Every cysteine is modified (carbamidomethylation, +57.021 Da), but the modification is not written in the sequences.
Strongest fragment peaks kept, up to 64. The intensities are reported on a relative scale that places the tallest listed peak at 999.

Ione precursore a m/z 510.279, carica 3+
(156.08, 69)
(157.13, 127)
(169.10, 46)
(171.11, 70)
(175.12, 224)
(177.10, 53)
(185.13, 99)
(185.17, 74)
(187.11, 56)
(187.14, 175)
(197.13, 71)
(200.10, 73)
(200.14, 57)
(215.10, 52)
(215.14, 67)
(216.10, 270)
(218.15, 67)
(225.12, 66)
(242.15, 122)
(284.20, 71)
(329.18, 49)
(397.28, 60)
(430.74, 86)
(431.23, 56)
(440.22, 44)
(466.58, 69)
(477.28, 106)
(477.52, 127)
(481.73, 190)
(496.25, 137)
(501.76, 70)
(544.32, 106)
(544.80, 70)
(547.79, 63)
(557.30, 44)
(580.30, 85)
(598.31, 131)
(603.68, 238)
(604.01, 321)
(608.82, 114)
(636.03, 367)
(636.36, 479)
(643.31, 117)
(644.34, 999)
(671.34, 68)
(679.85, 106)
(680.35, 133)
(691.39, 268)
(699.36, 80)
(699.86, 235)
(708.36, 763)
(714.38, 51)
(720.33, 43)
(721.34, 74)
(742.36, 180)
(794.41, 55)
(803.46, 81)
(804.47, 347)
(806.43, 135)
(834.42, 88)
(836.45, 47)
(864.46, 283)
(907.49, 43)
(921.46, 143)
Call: IQAQIDRFPIGDR
Chance of being right: 99%
Monoisotopic mass: 1527.8158 Da
Share of listed intensity explained: 22%
Bond coverage: 6 of 12
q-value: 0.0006
Observed mass: 1527.815 Da
Order not fixed by the main ion series: I1-Q2, I5-D6, R7-F8, P9-D12
Assignments:
  175.12 y1
  557.30 y5
  430.74 y7²⁺
  544.80 y9²⁺
  608.82 y10²⁺
  644.34 y11²⁺
  242.15 b2
  699.36 y12-H2O²⁺
  699.86 y12-NH3²⁺
  225.12 b2-NH3

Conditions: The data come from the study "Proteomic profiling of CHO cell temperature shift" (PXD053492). Sample: Cricetulus griseus. Sample conditions: strain: CHO-K1 (monoclonal antibody producing); material: cells; medium: SFM-II; treatment: 37 °C (no shift). Enzyme used for proteolysis: trypsin. Instrument: Orbitrap Eclipse; fragmentation: HCD.